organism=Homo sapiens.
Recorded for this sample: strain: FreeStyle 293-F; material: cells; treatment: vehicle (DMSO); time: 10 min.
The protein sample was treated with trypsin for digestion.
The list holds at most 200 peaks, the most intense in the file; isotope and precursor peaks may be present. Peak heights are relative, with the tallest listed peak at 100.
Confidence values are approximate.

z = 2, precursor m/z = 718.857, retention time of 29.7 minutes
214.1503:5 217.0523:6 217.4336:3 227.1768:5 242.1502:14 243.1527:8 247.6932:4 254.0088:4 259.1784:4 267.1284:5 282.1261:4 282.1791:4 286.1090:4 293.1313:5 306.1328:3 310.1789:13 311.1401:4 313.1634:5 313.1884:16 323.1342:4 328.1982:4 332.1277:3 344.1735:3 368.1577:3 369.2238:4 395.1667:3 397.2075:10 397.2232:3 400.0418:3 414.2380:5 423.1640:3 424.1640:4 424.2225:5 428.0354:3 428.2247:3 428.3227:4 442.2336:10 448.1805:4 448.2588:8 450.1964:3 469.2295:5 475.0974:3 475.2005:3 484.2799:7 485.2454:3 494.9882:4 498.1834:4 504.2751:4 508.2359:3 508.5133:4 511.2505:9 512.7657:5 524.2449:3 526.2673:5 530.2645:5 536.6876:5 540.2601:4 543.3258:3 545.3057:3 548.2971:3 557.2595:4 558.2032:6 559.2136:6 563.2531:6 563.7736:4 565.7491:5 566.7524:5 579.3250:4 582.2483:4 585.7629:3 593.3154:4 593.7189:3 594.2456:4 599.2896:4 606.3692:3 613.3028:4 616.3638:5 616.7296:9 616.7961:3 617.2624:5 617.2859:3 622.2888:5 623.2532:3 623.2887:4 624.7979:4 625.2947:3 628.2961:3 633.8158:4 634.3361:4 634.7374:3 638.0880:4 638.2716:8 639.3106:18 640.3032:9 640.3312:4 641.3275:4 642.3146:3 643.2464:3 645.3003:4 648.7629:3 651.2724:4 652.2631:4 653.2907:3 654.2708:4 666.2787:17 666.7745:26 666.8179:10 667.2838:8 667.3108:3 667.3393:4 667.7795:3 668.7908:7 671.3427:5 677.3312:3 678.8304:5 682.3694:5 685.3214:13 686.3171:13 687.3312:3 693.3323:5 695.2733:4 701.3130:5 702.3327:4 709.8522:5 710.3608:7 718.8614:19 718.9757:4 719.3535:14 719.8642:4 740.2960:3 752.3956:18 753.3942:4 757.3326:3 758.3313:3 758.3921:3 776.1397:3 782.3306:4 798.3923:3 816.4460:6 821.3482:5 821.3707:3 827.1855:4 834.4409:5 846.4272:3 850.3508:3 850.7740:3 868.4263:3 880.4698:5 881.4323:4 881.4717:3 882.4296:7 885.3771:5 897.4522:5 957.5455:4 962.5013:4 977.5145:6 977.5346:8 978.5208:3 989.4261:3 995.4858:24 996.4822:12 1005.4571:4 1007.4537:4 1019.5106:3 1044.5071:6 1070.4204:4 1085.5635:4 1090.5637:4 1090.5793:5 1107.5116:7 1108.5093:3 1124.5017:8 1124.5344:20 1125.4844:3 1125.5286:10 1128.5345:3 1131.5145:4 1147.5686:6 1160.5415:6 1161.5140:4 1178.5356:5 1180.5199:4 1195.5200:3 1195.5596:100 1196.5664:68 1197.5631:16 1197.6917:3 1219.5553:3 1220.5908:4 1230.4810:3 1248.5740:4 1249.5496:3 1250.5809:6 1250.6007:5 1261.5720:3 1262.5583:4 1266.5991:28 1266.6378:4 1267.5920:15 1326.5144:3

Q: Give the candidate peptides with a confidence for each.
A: (cam)-IAAENELNQSYK
Assignment confidence: 85%

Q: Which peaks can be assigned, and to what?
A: 242.1502 b2, 310.1789 y2, 313.1884 b3, 397.2075 y3, 414.2380 a4, 424.2225 b4-18, 442.2336 b4, 508.2359 y4-17, 622.2888 y5-17, 623.2887 y5-17 iso1, 624.7979 y11-18^2, 625.2947 y11-18^2 iso1, 633.8158 y11^2, 639.3106 y5, 667.3108 b6-18, 685.3214 b6, 709.8522 parent-18^2, 718.8614 parent^2, 752.3956 y6, 753.3942 y6 iso1, 798.3923 b7, 881.4323 y7, 995.4858 y8, 996.4822 y8 iso1, 1107.5116 y9-17, 1108.5093 y9-17 iso1, 1124.5344 y9, 1125.5286 y9 iso1, 1178.5356 y10-17, 1195.5596 y10, 1196.5664 y10 iso1, 1197.5631 y10 iso2, 1248.5740 y11-18, 1249.5496 y11-17, 1266.5991 y11, 1267.5920 y11 iso1